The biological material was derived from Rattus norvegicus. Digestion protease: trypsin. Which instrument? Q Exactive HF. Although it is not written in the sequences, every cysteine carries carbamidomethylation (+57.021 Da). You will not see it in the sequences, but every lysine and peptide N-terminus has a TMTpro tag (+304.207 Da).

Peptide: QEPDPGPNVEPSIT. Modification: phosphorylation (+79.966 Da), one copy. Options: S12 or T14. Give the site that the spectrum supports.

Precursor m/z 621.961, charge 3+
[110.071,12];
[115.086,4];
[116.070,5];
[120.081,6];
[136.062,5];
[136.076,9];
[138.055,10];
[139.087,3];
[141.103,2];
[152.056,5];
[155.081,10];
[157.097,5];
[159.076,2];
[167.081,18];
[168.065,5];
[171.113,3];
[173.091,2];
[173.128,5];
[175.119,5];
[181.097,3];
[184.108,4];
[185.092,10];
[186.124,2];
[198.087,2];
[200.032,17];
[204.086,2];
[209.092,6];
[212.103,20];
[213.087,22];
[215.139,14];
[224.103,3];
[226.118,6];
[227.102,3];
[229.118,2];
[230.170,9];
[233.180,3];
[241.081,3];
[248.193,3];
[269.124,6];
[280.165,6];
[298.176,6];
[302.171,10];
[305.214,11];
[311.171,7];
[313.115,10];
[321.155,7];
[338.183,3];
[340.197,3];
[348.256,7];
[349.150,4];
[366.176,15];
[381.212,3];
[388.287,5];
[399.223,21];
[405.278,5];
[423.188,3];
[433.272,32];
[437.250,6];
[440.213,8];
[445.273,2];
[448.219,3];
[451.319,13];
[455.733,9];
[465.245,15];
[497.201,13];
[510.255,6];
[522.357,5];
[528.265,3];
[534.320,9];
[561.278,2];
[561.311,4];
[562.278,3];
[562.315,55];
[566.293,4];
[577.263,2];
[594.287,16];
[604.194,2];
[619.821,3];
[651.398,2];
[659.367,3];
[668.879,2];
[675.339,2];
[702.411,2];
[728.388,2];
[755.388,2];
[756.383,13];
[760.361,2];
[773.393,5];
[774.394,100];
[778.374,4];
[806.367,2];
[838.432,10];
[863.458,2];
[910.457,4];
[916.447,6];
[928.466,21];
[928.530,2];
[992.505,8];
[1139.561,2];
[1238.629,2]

T14 carries the modification: QEPDPGPNVEPSIT(+79.97). Modification at T14 explains y1 at 200.032 and y2 at 313.115; modification at S12 does not.

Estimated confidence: highly likely, 90%
Competing matches: QEPDPGPNVEPS(+79.97)IT - less likely, 5%
What each peak is for the leading candidate: 155.081 (PG internal), 157.097 (PS-CO internal), 167.081 (PS-H2O internal), 184.108 (PN-CO internal), 185.092 (PS internal), 200.032 (y1), 209.092 (EP-H2O internal), 212.103 (PN internal), 213.087 (PD internal), 215.139 (y2-H3PO4), 227.102 (EP internal), 229.118 (VE internal), 269.124 (GPN internal), 280.165 (PSI-H2O internal), 298.176 (PSI internal), 302.171 (y3-H3PO4), 305.214 (intact tag), 311.171 (PNV internal), 313.115 (y2), 366.176 (PGPN internal), 399.223 (y4-H3PO4), 405.278 (a1), 433.272 (b1), 440.213 (PNVE internal), 465.245 (PGPNV internal), 497.201 (y4), 528.265 (y5-H3PO4), 534.320 (a2), 562.315 (b2), 594.287 (PGPNVE internal), 659.367 (b3), 756.383 (b4-H2O), 774.394 (b4), 838.432 (y8-H3PO4), 910.457 (b6-H2O), 928.466 (b6), 992.505 (y10-H3PO4), 1139.561 (b8), 1238.629 (b9)